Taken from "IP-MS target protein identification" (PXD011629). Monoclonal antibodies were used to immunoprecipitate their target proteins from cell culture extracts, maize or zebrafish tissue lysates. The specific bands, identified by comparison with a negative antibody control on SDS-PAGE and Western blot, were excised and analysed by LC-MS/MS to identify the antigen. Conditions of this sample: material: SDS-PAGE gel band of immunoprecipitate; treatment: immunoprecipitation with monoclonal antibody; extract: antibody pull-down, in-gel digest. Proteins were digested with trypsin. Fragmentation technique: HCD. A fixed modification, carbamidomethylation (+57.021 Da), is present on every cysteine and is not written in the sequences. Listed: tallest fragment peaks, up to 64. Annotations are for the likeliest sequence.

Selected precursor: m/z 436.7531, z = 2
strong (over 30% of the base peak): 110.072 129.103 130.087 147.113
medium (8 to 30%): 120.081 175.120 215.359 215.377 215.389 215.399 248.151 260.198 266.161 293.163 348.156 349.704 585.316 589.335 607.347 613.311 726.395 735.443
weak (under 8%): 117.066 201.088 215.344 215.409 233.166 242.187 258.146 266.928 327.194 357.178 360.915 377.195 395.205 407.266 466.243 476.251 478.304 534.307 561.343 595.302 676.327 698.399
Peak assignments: 147.113 -> y1 +K | 260.198 -> y2 +L | 407.266 -> y3 +F | 478.304 -> y4 +A | 607.347 -> y5 +E | 735.443 -> y6 +K | 266.161 -> b2 +HK | 395.205 -> b3 +E | 466.243 -> b4 +A | 613.311 -> b5 +F | 726.395 -> b6 +L | 129.103 -> y1-H2O | 130.087 -> y1-NH3 | 242.187 -> y2-H2O | 589.335 -> y5-H2O | 248.151 -> b2-H2O | 377.195 -> b3-H2O | 595.302 -> b5-H2O | 585.316 -> a5 | 698.399 -> a6 | 201.088 -> int(EA) | 258.146 -> int(KE) | 348.156 -> int(EAF) | 476.251 -> int(KEAF) | 110.072 -> immonium H | 120.081 -> immonium F
Proposed peptide: HKEAFLK (99%)
Calculated mass: 871.4916 Da
Mass error: +0.1 ppm
Intensity explained: 76%
Backbone bonds with an ion: 6 of 6
Organism: Homo sapiens
Order not shown by the fragments: none